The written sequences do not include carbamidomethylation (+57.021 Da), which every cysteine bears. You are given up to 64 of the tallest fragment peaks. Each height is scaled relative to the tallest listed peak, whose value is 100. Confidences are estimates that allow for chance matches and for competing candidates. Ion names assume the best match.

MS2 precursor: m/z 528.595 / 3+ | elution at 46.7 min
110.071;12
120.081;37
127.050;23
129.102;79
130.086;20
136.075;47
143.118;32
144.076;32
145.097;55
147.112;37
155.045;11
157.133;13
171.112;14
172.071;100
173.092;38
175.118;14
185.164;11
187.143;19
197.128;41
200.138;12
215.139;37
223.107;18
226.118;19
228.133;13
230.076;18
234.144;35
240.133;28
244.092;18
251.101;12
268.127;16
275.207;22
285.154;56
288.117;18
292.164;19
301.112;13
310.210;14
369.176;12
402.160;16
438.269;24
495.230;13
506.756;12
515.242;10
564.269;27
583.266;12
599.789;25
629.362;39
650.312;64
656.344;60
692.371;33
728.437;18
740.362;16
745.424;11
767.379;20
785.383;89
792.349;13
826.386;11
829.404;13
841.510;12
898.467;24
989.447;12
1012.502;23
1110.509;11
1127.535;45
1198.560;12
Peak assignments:
147.112: y1
275.207: y2
438.269: y3
656.344: y5
785.383: y6
898.467: y7
1012.502: y8
506.756: y8++
1127.535: y9
564.269: y9++
599.789: y10++
650.312: y11++
172.071: b2
285.154: b3
129.102: y1-H2O
130.086: y1-NH3
767.379: y6-H2O
1110.509: y9-NH3
155.045: b2-NH3
268.127: b3-NH3
369.176: b4-NH3
144.076: a2
143.118: int GI-CO
145.097: int TA-CO
171.112: int GI
173.092: int TA
187.143: int IT-CO
197.128: int IT-H2O
200.138: int NI-CO
215.139: int IT
228.133: int NI
230.076: int DN
288.117: int TAD
292.164: int YK
301.112: int ADN
402.160: int TADN
136.075: imm. Y
Suggested sequence: NGITADNIESMYKK
Est. probability: 0.99
Next best: -
Mods: none
Molecular formula: C67H110N18O24S
Intensity explained: 72%
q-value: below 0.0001
From protein: Large ribosomal subunit protein uL18 (A0A7M7GB40)
Taxon: Nasonia vitripennis
Measured neutral mass: 1582.763 Da
Residues the ladder does not order: N1-G2, S10-M11

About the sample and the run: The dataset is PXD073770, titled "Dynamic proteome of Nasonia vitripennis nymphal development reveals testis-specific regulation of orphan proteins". In terms of species, the sample is from Nasonia vitripennis. Digested with trypsin. Instrument of acquisition: Q Exactive HF.